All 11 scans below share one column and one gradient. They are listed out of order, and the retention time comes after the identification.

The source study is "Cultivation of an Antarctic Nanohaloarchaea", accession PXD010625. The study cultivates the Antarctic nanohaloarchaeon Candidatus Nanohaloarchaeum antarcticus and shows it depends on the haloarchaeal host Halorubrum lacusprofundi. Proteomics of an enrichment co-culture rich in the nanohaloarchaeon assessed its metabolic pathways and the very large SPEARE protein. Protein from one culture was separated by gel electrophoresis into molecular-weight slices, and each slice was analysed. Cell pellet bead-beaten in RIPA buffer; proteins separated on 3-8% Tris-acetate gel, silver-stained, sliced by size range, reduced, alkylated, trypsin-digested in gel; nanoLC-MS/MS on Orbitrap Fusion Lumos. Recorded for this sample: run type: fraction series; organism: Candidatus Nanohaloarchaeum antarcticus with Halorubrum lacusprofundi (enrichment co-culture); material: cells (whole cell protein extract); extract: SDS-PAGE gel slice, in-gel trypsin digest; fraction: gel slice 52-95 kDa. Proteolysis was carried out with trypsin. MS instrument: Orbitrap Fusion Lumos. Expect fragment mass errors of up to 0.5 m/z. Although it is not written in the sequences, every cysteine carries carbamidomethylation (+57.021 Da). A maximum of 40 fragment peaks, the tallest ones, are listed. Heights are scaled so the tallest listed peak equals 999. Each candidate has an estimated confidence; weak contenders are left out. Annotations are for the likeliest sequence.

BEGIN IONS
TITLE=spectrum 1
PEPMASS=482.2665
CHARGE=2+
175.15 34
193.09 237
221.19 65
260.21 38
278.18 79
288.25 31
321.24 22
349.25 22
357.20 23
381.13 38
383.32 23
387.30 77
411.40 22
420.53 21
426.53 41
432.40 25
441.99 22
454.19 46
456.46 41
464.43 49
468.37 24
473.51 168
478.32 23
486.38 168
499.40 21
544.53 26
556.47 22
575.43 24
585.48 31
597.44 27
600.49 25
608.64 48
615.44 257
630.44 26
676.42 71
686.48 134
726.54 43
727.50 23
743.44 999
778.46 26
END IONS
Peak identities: 175.15 y1 +R; 288.25 y2 +L; 387.30 y3 +V; 486.38 y4 +V; 615.44 y5 +E; 686.48 y6 +A; 743.44 y7 +G; 221.19 b2 +GY; 278.18 b3 +G; 349.25 b4 +A; 478.32 b5 +E; 676.42 b7 +VV; 468.37 y4-H2O; 597.44 y5-H2O; 726.54 y7-NH3; 260.21 b3-H2O; 193.09 a2; 321.24 a4; 473.51 prec-H2O^2+; 727.50 y7-NH3 13C
Proposed peptide: GYGAEVVLR (confident, 99%)
Elution time: 28.8 minutes

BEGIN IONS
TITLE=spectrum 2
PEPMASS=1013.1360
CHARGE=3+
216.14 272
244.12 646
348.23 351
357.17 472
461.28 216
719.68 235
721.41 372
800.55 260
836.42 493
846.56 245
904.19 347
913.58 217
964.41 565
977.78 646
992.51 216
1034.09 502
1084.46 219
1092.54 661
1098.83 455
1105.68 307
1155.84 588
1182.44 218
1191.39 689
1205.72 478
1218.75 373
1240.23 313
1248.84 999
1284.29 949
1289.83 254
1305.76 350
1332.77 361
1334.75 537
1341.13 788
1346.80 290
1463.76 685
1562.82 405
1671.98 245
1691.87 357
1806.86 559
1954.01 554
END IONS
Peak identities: 348.23 y4; 461.28 y5 +L; 721.41 y7 +ME; 836.42 y8 +D; 964.41 y9 +Q; 1092.54 y10 +K; 1205.72 y11 +L; 1334.75 y12 +E; 1463.76 y13 +E; 1562.82 y14 +V; 1691.87 y15 +E; 846.56 y15^2+; 1806.86 y16 +D; 904.19 y16^2+; 1954.01 y17 +F; 977.78 y17^2+; 1034.09 y18^2+ +L; 1098.83 y19^2+ +E; 1155.84 y20^2+ +N; 1191.39 y21^2+ +A; 1248.84 y22^2+ +D; 1284.29 y23^2+ +A; 1341.13 y24^2+ +N; 244.12 b2 +NE; 357.17 b3 +L; 1084.46 b10; 1346.80 b12 +FD; 216.14 a2; 1182.44 y21-H2O^2+ or y21-NH3^2+
Proposed peptide: NELNADANELFDEVEELKQDMELGSGK (confident, 99%)
Elution time: 43.4 minutes

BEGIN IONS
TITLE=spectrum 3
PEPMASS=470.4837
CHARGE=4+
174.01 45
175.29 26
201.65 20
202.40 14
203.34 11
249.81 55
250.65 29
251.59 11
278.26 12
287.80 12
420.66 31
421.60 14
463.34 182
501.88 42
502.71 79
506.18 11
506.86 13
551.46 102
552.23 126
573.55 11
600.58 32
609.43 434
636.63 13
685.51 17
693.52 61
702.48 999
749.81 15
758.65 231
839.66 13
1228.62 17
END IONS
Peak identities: 175.29 y1 +R; 702.48 y5; 420.66 y6^2+ +H; 501.88 y7^2+ +Y; 551.46 y8^2+ +V; 758.65 y11^2+ +LWD
Proposed peptide: AEYLWDVYHELRER (confident, 99%)
Elution time: 34.9 minutes

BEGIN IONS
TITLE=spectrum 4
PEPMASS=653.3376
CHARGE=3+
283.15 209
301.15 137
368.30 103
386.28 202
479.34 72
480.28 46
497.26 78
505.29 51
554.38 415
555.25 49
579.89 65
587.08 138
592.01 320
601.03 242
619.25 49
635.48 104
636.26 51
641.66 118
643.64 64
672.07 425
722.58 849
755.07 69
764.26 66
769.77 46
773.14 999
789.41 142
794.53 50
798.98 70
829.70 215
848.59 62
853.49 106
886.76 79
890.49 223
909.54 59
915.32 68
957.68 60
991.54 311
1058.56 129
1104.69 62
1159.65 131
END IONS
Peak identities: 386.28 y4; 554.38 y6 +PA; 853.49 y9 +PSD; 505.29 y10^2+ +R; 587.08 y11^2+ +Y; 643.64 y12^2+ +I; 672.07 y13^2+ +G; 722.58 y14^2+ +T; 773.14 y15^2+ +T; 829.70 y16^2+ +L; 886.76 y17^2+ +N; 915.32 y18^2+ +G; 301.15 b3 +EGN; 368.30 y4-H2O; 283.15 b3-H2O; 497.26 b5-H2O; 555.25 y6 13C
Proposed peptide: EGNLTTGIYRPSDPAPAAK (confident, 99%)
Elution time: 27.5 minutes

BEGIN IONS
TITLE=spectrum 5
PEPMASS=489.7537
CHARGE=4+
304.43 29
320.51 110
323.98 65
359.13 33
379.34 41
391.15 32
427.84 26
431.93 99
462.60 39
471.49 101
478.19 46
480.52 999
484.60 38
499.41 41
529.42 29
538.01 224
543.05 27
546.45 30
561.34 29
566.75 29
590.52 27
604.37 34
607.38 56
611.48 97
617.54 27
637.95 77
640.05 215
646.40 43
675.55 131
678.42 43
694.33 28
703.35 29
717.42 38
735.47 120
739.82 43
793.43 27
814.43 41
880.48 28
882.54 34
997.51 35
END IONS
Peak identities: 646.40 y5; 431.93 y7^2+ +TD; 480.52 y8^2+ +P; 320.51 y8^3+; 538.01 y9^2+ +D; 611.48 y10^2+ +F; 640.05 y11^2+ +G; 675.55 y12^2+ +A; 739.82 y13^2+ +E; 379.34 b3 +KHL; 607.38 b5 +VE; 678.42 b6 +A; 735.47 b7 +G; 882.54 b8 +F; 997.51 b9 +D; 499.41 b9^2+; 471.49 y8-H2O^2+; 717.42 b7-H2O
Proposed peptide: KHLVEAGFDPTDSEVRR (confident, 99%)
Elution time: 25.3 minutes

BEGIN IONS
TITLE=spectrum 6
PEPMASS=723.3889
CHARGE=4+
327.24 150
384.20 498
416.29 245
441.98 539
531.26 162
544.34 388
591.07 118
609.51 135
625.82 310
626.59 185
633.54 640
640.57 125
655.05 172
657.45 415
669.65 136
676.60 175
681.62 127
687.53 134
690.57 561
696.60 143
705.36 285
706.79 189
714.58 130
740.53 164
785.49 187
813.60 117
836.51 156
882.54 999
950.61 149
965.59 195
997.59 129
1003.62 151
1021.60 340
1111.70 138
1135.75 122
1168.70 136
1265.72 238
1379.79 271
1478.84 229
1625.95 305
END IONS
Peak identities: 416.29 y4; 544.34 y5 +Q; 657.45 y6 +L; 785.49 y7 +Q; 882.54 y8 +P; 441.98 y8^2+; 997.59 y9 +D; 1111.70 y10 +N; 1168.70 y11 +G; 1265.72 y12 +P; 633.54 y12^2+; 706.79 y13^2+ +F; 836.51 b8; 965.59 b9 +E; 1135.75 b11 +GL; 625.82 b12^2+ +D; 1379.79 b13 +E; 690.57 b13^2+; 1478.84 b14 +V; 1625.95 b15 +F; 813.60 b15^2+; 681.62 b13-H2O^2+
Proposed peptide: APVDIKLVEGLDEVFPGNDPQLQGALR (confident, 99%)
Elution time: 40.1 minutes

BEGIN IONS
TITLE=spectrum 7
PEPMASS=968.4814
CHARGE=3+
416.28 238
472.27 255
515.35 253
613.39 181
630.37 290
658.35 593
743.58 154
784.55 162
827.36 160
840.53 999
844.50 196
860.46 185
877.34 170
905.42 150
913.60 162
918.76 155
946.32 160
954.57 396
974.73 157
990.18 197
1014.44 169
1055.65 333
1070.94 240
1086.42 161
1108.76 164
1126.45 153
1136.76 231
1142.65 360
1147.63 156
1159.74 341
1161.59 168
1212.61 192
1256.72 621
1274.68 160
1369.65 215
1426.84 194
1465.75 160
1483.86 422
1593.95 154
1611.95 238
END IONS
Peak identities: 416.28 y4; 515.35 y5 +V; 630.37 y6 +D; 743.58 y7 +I; 840.53 y8 +P; 954.57 y9 +N; 1055.65 y10 +T; 1142.65 y11 +S; 1256.72 y12 +N; 1369.65 y13 +I; 1426.84 y14 +G; 1483.86 y15 +G; 1611.95 y16 +Q; 472.27 b4; 658.35 b5 +W; 844.50 b7 +GE; 613.39 y6-NH3; 827.36 b7-NH3; 1014.44 b9-H2O; 1161.59 b10-H2O; 1274.68 b11-H2O
Proposed peptide: (pyro)-QVFNWGESTFIQGGINSTNPIDVGAIR (confident, 99%)
Elution time: 44.6 minutes

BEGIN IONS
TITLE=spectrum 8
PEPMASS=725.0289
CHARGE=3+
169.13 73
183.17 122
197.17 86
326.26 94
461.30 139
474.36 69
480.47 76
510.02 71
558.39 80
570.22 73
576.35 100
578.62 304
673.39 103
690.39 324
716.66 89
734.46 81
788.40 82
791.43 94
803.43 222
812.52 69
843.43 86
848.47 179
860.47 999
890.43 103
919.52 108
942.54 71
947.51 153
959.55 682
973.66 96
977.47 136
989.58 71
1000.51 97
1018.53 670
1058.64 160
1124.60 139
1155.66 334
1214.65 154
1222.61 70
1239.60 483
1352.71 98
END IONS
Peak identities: 461.30 y5; 576.35 y6 +D; 690.39 y7 +N; 803.43 y8 +L; 860.47 y9 +G; 959.55 y10 +V; 480.47 y10^2+; 1058.64 y11 +V; 1155.66 y12 +P; 578.62 y12^2+; 791.43 b7; 890.43 b8 +V; 947.51 b9 +G; 1018.53 b10 +A; 510.02 b10^2+; 1214.65 b12 +PV; 673.39 y7-NH3; 843.43 y9-NH3; 942.54 y10-NH3; 1352.71 b14-H2O; 919.52 a9; 558.39 b11^2+ or y6-H2O
Proposed peptide: VMDKAMDVGAPVVGLNDSAGAR (confident, 99%)
Elution time: 31.2 minutes

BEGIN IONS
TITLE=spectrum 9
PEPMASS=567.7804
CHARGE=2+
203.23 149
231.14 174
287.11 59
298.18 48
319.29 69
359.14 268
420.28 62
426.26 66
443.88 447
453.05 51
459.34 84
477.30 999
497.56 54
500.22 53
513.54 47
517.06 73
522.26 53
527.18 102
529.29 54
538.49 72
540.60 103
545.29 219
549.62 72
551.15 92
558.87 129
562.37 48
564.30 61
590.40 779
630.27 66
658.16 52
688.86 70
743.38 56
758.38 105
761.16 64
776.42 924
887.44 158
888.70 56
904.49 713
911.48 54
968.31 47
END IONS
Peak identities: 319.29 y3 +SGR; 420.28 y4 +T; 477.30 y5 +G; 590.40 y6 +I; 776.42 y7 +W; 904.49 y8 +Q; 231.14 b2 +TE; 359.14 b3 +Q; 545.29 b4 +W; 459.34 y5-H2O; 758.38 y7-H2O; 887.44 y8-NH3; 443.88 y8-H2O^2+; 527.18 b4-H2O; 203.23 a2; 630.27 a5; 558.87 prec-H2O^2+
Proposed peptide: TEQWIGTSGR (confident, 99%)
Elution time: 26.8 minutes

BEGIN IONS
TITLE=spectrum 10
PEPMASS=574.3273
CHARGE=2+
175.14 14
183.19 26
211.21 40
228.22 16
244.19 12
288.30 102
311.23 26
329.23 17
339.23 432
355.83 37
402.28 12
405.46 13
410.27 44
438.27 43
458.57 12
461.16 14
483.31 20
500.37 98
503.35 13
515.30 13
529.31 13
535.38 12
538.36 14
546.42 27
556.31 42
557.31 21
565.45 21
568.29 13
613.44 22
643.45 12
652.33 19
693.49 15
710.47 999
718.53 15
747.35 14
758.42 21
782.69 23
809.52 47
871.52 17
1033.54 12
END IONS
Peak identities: 175.14 y1 +R; 288.30 y2 +I; 500.37 y4 +PD; 613.44 y5 +L; 710.47 y6 +P; 355.83 y6^2+; 809.52 y7 +V; 211.21 b2 +(pyro)-QV; 339.23 b3 +Q; 438.27 b4 +V; 535.38 b5 +P; 183.19 a2; 311.23 a3; 410.27 a4; 565.45 prec-H2O^2+
Proposed peptide: (pyro)-QVQVPLPDIR (confident, 99%)
Elution time: 38.0 minutes

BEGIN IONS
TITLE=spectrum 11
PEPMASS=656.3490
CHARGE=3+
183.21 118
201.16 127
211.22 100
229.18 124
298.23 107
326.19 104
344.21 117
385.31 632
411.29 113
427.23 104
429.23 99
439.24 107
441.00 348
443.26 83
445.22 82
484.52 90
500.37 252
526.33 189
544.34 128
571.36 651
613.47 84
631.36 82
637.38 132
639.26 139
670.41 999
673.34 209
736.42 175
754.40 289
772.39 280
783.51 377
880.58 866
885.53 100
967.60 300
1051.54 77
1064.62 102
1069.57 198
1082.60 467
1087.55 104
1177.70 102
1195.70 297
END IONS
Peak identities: 385.31 y3 +PLR; 500.37 y4 +D; 571.36 y5 +A; 670.41 y6 +V; 783.51 y7 +I; 880.58 y8 +P; 441.00 y8^2+; 967.60 y9 +S; 484.52 y9^2+; 1082.60 y10 +D; 1195.70 y11 +L; 229.18 b2 +EV; 344.21 b3 +D; 673.34 b6 +LDT; 772.39 b7 +V; 885.53 b8 +L; 443.26 b8^2+; 1087.55 b10 +DS; 1064.62 y10-H2O; 1177.70 y11-H2O; 211.22 b2-H2O; 326.19 b3-H2O; 439.24 b4-H2O; 754.40 b7-H2O; 1069.57 b10-H2O; 201.16 a2; 429.23 a4; 544.34 b10^2+ or a5
Proposed peptide: EVDLDTVLDSPIVADPLR (confident, 99%)
Elution time: 41.5 minutes